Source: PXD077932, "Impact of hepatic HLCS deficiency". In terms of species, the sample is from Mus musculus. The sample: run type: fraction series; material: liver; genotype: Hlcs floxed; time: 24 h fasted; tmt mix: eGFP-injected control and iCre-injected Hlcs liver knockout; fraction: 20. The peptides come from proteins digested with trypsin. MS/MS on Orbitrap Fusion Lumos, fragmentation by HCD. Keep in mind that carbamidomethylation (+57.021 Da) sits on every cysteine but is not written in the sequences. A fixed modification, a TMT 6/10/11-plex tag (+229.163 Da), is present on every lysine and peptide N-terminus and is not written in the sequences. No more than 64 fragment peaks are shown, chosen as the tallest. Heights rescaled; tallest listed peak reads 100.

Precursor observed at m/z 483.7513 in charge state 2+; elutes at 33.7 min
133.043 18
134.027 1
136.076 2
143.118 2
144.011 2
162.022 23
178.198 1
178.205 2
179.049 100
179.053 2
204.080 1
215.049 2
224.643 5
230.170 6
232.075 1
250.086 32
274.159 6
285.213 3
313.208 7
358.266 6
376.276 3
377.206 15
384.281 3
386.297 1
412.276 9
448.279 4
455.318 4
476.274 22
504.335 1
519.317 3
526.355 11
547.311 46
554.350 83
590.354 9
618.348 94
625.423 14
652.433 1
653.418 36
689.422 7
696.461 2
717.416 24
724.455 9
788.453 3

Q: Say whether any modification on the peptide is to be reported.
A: Yes (oxidation on M1).

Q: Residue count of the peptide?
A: Residue count: 7.

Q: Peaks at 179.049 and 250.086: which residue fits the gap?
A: The distance between the peaks is 71.037, which fits the residue mass of alanine (A), 71.037.

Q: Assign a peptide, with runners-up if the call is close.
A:
1. M[Oxidation]VAAVAC (prob. 0.99)

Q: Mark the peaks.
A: 179.049: y1; 618.348: b4; 554.350: b4-CH4SO; 547.311: b3; 653.418: b5-CH4SO; 250.086: y2; 717.416: b5; 476.274: b2; 133.043: C(cam) immonium; 377.206: b1; 412.276: b2-CH4SO; 724.455: b6-CH4SO; 590.354: a4; 689.422: a5; 230.170: cleaved tag; 448.279: a2; 519.317: a3; 788.453: b6; 232.075: y2-H2O

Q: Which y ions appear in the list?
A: y1 and y2.

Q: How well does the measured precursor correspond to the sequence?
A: Compared with the calculated m/z (483.7511), the error amounts to +0.3 ppm.